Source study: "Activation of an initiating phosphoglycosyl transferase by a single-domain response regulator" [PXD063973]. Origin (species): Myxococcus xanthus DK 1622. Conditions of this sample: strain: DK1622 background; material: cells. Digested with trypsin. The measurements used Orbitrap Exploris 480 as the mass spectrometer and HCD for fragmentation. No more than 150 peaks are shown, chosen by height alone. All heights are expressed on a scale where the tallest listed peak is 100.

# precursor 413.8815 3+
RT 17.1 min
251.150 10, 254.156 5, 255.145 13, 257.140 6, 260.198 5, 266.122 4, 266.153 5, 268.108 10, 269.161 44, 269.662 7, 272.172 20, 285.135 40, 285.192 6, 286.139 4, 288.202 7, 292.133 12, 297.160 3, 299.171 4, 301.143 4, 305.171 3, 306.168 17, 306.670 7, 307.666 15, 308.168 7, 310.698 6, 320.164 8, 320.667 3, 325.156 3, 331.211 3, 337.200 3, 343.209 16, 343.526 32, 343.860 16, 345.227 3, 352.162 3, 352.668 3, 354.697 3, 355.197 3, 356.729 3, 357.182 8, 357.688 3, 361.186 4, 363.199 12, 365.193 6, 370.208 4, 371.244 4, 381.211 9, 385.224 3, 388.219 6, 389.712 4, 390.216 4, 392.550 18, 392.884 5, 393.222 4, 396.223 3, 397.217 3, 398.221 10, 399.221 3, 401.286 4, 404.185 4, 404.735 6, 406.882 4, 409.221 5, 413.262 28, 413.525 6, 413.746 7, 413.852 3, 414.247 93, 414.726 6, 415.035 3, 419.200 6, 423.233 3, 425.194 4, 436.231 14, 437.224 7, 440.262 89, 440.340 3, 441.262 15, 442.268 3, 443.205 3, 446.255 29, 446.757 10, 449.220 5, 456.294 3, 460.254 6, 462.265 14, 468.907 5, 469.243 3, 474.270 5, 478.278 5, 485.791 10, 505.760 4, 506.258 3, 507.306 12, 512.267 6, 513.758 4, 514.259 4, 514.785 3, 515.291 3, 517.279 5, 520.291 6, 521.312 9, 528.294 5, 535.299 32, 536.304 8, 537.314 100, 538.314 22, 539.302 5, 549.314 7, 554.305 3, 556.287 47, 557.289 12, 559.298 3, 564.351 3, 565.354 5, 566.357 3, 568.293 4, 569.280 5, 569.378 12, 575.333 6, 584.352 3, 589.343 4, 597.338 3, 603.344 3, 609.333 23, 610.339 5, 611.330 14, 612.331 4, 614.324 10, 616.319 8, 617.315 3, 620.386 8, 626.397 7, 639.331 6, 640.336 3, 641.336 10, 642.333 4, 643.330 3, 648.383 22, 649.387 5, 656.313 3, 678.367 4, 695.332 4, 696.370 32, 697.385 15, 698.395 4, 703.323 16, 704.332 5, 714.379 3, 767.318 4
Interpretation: FHLTGM[Oxidation]PPAPR, probability 99%
Modified residues: oxidation on M6; Error: -0.3 ppm; Intensity explained: 36%; Bond coverage: 7 of 10; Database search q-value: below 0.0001; Organism: Myxococcus xanthus; Observed mass: 1238.623 Da; Residues the ladder does not order: F1-H2, T4-G5, P10-R11
Peaks accounted for: 255.145 = y(2)-NH3, 257.140 = a(2), 269.161 = y(5)++, 269.662 = y(5)++ iso1, 272.172 = y(2), 285.135 = b(2), 286.139 = b(2) iso1, 343.209 = y(3), 352.162 = b(6)++, 392.550 = precursor-CH4SO+++, 392.884 = precursor-CH4SO+++ iso1, 393.222 = precursor-CH4SO+++ iso2, 398.221 = b(3), 399.221 = b(3) iso1, 409.221 = int(HLTG), 423.233 = y(4)-NH3, 440.262 = y(4), 441.262 = y(4) iso1, 442.268 = y(4) iso2, 449.220 = b(8)++, 520.291 = y(5)-NH3, 528.294 = a(5), 537.314 = y(5), 538.314 = y(5) iso1, 556.287 = b(5), 557.289 = b(5) iso1, 703.323 = b(6), 704.332 = b(6) iso1